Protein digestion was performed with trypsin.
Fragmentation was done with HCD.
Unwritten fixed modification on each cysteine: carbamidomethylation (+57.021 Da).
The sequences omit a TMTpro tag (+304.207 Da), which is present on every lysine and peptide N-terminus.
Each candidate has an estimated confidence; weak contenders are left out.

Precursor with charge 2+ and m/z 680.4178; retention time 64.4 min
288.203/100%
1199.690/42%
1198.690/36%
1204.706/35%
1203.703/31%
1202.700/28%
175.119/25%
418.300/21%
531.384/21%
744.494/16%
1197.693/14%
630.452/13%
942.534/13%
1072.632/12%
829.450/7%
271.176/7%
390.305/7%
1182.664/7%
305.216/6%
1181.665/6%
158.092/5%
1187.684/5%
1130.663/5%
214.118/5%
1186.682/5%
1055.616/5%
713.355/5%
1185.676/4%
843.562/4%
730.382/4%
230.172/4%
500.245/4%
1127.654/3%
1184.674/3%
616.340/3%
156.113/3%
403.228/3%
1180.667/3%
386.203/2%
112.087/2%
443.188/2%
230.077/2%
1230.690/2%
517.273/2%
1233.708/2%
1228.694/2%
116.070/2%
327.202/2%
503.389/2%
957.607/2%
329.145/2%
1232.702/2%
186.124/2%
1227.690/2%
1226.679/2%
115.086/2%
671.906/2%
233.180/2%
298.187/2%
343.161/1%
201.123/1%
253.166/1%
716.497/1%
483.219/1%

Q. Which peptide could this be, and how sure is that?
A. {"LIVNVNDLR": "99%"}

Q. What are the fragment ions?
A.
y1: 175.119
y2: 288.203
y3: 403.228
y4: 517.273
y5: 616.340
y6: 730.382
y7: 829.450
y8: 942.534
b1: 418.300
b2: 531.384
b3: 630.452
b4: 744.494
b5: 843.562
b6: 957.607
b7: 1072.632
y1-NH3: 158.092
y2-NH3: 271.176
y3-NH3: 386.203
y4-NH3: 500.245
y6-NH3: 713.355
b7-NH3: 1055.616
a1: 390.305
a2: 503.389
a4: 716.497
precursor-NH3++: 671.906
internal-VN-CO: 186.124
internal-VN: 214.118
internal-ND: 230.077
internal-IVN: 327.202
internal-VND: 329.145
internal-NDL: 343.161
internal-NVND: 443.188
Imm-R-NH3: 112.087
whole tag: 305.216